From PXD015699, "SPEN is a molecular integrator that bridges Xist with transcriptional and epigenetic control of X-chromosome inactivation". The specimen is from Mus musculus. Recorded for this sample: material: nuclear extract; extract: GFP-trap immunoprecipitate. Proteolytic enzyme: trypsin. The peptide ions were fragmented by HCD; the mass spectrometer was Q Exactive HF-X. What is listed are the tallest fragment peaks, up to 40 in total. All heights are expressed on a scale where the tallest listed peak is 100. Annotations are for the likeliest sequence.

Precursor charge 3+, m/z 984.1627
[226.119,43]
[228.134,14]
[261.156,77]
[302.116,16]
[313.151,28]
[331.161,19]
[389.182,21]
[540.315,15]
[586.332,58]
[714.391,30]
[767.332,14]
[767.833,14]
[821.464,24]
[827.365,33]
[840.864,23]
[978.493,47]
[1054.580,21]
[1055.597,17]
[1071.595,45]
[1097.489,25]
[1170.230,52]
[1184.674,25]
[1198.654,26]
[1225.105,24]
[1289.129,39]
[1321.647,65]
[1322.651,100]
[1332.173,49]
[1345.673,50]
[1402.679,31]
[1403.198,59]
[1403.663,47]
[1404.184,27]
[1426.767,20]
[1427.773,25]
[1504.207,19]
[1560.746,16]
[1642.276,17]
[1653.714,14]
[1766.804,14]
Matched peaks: 261.16 y2 +NK | 1071.60 y10 | 1184.67 y11 +I | 821.46 y16^2 | 1097.49 b9 | 1653.71 b15 | 827.37 b15^2 | 1766.80 b16 +L | 1225.11 b23^2 | 1289.13 b24^2 +Q | 1345.67 b25^2 +I | 1402.68 b26^2 +N | 1054.58 y10-NH3 | 302.12 b3-H2O | 978.49 precursor-NH3^3
Peptide call: TSMTEEYRVPDGMVGLIIGRGGEQINK
Estimated confidence: 90%
PTMs: none
Chemical formula: C125H208N36O42S2
Precursor mass error: -0.9 ppm
Share of listed intensity explained: 37%
Bonds covered: 9 of 26
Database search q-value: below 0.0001
Protein: Far upstream element-binding protein 2 (Khsrp, Q3U0V1)
Measured neutral mass: 2949.466 Da
Order taken from the database: T1-V9, P10-D11, G12-G15, I18-E23